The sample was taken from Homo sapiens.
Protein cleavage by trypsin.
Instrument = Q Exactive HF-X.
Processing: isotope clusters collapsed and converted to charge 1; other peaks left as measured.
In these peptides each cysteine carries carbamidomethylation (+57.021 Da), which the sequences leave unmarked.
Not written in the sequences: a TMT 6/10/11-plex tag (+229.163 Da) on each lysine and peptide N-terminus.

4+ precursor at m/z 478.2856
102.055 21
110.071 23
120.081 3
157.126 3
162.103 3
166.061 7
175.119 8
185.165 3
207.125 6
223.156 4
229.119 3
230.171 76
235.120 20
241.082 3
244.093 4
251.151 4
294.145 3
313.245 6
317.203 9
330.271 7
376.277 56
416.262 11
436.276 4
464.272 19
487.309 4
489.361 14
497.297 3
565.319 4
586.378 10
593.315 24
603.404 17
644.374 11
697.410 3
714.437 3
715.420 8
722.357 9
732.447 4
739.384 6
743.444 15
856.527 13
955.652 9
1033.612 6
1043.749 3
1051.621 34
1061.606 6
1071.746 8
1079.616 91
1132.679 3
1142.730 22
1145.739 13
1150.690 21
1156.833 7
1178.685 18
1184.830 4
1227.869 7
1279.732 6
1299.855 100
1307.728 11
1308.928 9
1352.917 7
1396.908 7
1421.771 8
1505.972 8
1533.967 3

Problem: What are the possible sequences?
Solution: SFEEKVENLK - 99%

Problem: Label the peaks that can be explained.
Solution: 1079.616 b(5)+ | 230.171 whole tag | 376.277 y(1)+ | 1051.621 a(5)+ | 593.315 b(3)+ | 1150.690 a(6)+ | 102.055 imm(E) | 464.272 b(2)+ | 1178.685 b(6)+ | 603.404 y(3)+ | 489.361 y(2)+ | 1307.728 b(7)+ | 416.262 y(5)++ | 586.378 y(3)-NH3+ | 317.203 b(1)+ | 722.357 b(4)+ | 715.420 y(4)-NH3+ | 1421.771 b(8)+ | 1061.606 b(5)-H2O+ | 1279.732 a(7)+ | 565.319 a(3)+ | 732.447 y(4)+ | 436.276 a(2)+ | 120.081 imm(F) | 714.437 y(4)-H2O+

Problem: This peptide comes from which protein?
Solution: Tumor protein D52 (TPD52, P55327), residues 176 to 185.

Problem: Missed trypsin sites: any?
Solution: The number of missed sites is 1: after K5.

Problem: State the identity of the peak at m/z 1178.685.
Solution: The identity of the m/z 1178.685 peak is b(6)+: the first 6 residues (SFEEKV), charge 1+.

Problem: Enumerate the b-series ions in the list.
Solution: b1, b2, b3, b4, b5, b6, b7 and b8.